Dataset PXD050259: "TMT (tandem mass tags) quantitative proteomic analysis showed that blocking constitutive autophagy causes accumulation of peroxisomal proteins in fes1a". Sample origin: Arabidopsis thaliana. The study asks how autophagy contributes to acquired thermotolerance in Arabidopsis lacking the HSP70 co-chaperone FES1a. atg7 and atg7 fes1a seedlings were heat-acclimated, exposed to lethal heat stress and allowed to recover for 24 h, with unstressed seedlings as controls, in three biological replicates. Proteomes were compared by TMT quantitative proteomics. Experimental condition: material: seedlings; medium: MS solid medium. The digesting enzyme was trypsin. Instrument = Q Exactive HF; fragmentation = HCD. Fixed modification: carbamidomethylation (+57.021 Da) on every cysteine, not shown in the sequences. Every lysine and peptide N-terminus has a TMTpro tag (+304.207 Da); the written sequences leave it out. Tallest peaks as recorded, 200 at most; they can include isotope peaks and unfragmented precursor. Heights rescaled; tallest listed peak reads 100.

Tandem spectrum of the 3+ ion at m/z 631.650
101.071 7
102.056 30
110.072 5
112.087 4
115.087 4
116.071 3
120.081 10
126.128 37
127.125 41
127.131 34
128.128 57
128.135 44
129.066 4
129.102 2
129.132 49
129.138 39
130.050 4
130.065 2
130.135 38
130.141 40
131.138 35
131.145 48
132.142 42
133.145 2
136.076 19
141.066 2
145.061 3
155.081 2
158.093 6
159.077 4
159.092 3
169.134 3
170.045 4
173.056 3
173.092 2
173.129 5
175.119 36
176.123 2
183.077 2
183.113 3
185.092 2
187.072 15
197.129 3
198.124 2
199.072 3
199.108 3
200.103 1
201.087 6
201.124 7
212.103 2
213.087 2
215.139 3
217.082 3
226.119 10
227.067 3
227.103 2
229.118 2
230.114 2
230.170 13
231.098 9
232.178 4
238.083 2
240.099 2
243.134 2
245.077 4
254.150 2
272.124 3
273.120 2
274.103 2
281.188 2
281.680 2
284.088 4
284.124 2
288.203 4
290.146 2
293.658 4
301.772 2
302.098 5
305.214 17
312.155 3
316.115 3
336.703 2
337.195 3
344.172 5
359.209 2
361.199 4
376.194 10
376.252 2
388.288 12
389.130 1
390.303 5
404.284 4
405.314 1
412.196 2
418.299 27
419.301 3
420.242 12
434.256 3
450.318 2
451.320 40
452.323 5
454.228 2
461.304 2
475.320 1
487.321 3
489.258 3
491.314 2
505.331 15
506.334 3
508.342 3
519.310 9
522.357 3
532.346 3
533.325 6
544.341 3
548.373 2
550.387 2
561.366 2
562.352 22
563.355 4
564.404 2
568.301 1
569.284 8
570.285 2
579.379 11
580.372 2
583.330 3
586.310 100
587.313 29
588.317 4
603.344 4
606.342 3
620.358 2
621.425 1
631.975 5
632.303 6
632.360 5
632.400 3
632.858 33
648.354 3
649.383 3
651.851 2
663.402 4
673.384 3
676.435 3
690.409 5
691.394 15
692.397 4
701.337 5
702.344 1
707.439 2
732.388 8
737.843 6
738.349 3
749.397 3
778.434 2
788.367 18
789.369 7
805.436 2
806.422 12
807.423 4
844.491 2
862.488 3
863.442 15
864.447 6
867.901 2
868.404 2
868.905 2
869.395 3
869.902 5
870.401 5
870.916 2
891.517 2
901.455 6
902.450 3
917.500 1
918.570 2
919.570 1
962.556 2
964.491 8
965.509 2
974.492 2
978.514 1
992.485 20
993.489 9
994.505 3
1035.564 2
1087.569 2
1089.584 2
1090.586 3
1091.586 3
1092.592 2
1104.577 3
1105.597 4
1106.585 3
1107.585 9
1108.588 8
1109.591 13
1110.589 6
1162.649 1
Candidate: LSGEDGEISDPQWR (near certain)
Modifications: only the fixed ones
Chemical formula: C75[13C]7H126N20[15N]2O29
Theoretical neutral mass: 1891.9237 Da
Order not shown by the fragments: none
Fragment matches:
m/z 101.071: immonium Q
m/z 102.056: immonium E
m/z 112.087: immonium R-NH3
m/z 126.128: reporter ion
m/z 127.125: reporter ion
m/z 127.131: reporter ion
m/z 128.128: reporter ion
m/z 128.135: reporter ion
m/z 129.132: reporter ion
m/z 129.138: reporter ion
m/z 130.135: reporter ion
m/z 130.141: reporter ion
m/z 131.138: reporter ion
m/z 131.145: reporter ion
m/z 132.142: reporter ion
m/z 133.145: reporter ion
m/z 145.061: int SG
m/z 158.093: y1-NH3
m/z 159.077: int GE-CO
m/z 159.092: immonium W
m/z 173.056: int DG
m/z 173.129: int IS-CO
m/z 175.119: y1
m/z 176.123: y1 iso1
m/z 183.113: int IS-H2O
m/z 185.092: int DP-CO
m/z 187.072: int GE
m/z 198.124: int PQ-CO
m/z 201.124: int IS
m/z 213.087: int DP
m/z 215.139: int EI-CO
m/z 217.082: int ED-CO
m/z 226.119: int PQ
m/z 227.067: int ED-H2O
m/z 243.134: int EI
m/z 245.077: int ED
m/z 274.103: int SGE
m/z 284.088: int GED-H2O
m/z 293.658: y4^2+
m/z 302.098: int GED
m/z 305.214: whole tag
m/z 344.172: y2-NH3
m/z 361.199: y2
m/z 389.130: int SGED
m/z 390.303: a1
m/z 412.196: int PQW
m/z 418.299: b1
m/z 419.301: b1 iso1
m/z 487.321: b2-H2O
m/z 489.258: y3
m/z 505.331: b2
m/z 506.334: b2 iso1
m/z 544.341: b3-H2O
m/z 562.352: b3
m/z 563.355: b3 iso1
m/z 568.301: y4-H2O
m/z 569.284: y4-NH3
m/z 570.285: y4-NH3 iso1
m/z 586.310: y4
m/z 587.313: y4 iso1
m/z 588.317: y4 iso2
m/z 663.402: a4
m/z 673.384: b4-H2O
m/z 691.394: b4
m/z 692.397: b4 iso1
m/z 701.337: y5
m/z 702.344: y5 iso1
m/z 788.367: y6
m/z 789.369: y6 iso1
m/z 806.422: b5
m/z 807.423: b5 iso1
m/z 863.442: b6
m/z 864.447: b6 iso1
m/z 901.455: y7
m/z 964.491: a7
m/z 992.485: b7
m/z 993.489: b7 iso1
m/z 1087.569: b8-H2O